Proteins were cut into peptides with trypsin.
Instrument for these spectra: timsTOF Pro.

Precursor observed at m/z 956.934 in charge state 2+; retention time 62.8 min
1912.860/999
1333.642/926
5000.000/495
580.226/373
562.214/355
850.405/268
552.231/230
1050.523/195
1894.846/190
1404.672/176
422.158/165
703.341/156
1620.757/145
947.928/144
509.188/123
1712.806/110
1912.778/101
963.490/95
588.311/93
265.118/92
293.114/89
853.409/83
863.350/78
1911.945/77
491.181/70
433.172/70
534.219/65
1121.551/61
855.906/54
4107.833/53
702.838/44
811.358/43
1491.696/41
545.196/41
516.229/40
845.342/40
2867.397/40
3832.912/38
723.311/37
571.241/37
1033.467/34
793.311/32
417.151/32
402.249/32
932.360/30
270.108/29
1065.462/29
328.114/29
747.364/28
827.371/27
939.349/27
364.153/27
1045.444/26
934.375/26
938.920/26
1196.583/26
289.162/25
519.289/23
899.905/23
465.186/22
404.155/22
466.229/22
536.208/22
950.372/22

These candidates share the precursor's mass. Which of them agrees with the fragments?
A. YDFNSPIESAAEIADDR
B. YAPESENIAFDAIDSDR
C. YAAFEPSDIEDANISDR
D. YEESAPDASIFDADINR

D, which is YEESAPDASIFDADINR.

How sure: 0.99
Peak labels:
  265.118 a2
  289.162 y2
  293.114 b2
  402.249 y3
  422.158 b3
  491.181 b4-H2O
  509.188 b4
  552.231 a5
  562.214 b5-H2O
  580.226 b5
  588.311 y5
  702.838 y13++
  703.341 y6
  845.342 b8-H2O
  850.405 y7
  863.350 b8
  932.360 b9-H2O
  947.928 p-H2O++
  950.372 b9
  963.490 y8
  1045.444 b10-H2O
  1050.523 y9
  1121.551 y10
  1333.642 y12
  1404.672 y13
  1491.696 y14
  1620.757 y15
  1912.860 p